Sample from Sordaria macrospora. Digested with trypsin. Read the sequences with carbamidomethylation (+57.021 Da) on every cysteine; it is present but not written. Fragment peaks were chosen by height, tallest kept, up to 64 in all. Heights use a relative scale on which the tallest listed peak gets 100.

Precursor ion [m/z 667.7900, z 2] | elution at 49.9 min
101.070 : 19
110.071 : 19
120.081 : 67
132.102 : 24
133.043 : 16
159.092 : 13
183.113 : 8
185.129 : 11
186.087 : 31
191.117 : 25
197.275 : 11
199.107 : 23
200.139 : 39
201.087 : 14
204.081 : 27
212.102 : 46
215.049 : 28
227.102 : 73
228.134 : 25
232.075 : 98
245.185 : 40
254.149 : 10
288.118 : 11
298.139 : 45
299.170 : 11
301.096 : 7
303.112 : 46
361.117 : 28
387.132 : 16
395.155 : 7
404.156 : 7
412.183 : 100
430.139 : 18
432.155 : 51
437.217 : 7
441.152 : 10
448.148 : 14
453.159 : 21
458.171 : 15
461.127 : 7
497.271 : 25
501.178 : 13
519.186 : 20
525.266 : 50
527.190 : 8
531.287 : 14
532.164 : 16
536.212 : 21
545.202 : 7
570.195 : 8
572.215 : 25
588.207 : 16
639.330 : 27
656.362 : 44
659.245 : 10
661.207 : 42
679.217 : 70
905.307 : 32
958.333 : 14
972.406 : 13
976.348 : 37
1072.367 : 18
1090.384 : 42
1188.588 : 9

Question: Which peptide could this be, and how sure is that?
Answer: ACAESCPEANIL 0.99

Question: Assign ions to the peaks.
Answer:
132.102: y1
245.185: y2
656.362: y6
232.075: b2
303.112: b3
432.155: b4
519.186: b5
679.217: b6
905.307: b8
976.348: b9
1090.384: b10
639.330: y6-NH3
501.178: b5-H2O
661.207: b6-H2O
958.333: b9-H2O
1072.367: b10-H2O
204.081: a2
404.156: a4
288.118: internal AES
298.139: internal PEA
299.170: internal ANI
361.117: internal CAE
387.132: internal CPE
412.183: internal PEAN
448.148: internal CAES
458.171: internal CPEA
525.266: internal PEANI
133.043: imm(C(cam))

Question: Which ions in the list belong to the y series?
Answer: y1, y2 and y6.

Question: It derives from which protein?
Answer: Malate dehydrogenase (SMACR_08400, A0A8S8ZBS2), residues 122 to 133.

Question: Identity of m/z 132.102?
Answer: The annotation at m/z 132.102 is y1, which stands for the last residue (L), charge 1+.

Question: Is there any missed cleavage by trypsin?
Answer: No site was missed.